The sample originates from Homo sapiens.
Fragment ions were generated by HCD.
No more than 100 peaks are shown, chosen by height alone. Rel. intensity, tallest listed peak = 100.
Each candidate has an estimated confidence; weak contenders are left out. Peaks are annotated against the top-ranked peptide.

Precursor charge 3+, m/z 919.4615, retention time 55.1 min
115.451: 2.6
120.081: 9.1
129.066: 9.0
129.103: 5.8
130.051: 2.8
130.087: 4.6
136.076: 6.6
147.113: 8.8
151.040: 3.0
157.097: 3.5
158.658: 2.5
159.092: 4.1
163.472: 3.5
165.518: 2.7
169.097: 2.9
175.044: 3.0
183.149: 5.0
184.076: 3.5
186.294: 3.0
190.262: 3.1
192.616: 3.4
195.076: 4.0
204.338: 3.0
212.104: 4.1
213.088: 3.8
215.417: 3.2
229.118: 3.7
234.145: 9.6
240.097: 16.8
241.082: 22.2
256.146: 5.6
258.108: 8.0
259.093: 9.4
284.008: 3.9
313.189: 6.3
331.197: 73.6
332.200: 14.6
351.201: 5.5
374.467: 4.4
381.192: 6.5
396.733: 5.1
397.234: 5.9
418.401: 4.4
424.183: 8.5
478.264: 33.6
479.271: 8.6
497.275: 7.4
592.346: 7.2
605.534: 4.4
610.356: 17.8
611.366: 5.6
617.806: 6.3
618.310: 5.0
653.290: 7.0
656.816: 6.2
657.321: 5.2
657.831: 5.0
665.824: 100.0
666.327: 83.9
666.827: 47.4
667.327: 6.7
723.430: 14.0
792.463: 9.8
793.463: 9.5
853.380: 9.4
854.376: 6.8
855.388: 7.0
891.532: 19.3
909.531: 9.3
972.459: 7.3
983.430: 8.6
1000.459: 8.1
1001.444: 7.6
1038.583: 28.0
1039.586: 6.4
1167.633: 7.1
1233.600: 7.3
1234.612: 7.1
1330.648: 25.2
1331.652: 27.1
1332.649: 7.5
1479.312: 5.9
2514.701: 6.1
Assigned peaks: 120.081: imm. F, 129.103: y1-H2O, 130.087: y1-NH3, 147.113: y1, 157.097: y3-H2O++, 159.092: imm. W, 183.149: a2, 229.118: internal VE, 234.145: y2, 240.097: internal EQ-H2O, 241.082: internal EE-H2O, 258.108: internal EQ, 259.093: internal EE, 313.189: y3-H2O, 331.197: y3, 332.200: y3 iso1, 381.192: internal PPW, 478.264: y4, 479.271: y4 iso1, 497.275: internal PLGTQ, 592.346: b6-H2O, 610.356: b6, 656.816: y11-H2O++, 657.321: y11-H2O++ iso1, 665.824: y11++, 666.327: y11++ iso1, 666.827: y11++ iso2, 667.327: y11++ iso3, 723.430: b7, 792.463: b8-H2O, 793.463: b8-H2O iso1, 891.532: b9-H2O, 909.531: b9, 1038.583: b10, 1039.586: b10 iso1, 1167.633: b11, 1233.600: y10, 1234.612: y10 iso1, 1330.648: y11, 1331.652: y11 iso1, 1332.649: y11 iso2
Suggested sequence: LPLGTQLSVEEQMPPWNQTEFPSK (probable, 90%)
PTMs: none; Calculated mass: 2755.3527 Da; Mass error: +3.6 ppm; Source protein: Cell division cycle-associated protein 3 (CDCA3, Q99618); Location: 124-147; Neutral mass: 2755.363 Da; Residues the ladder does not order: L1-Q6, S8-V9, Q12-M13, P15-E20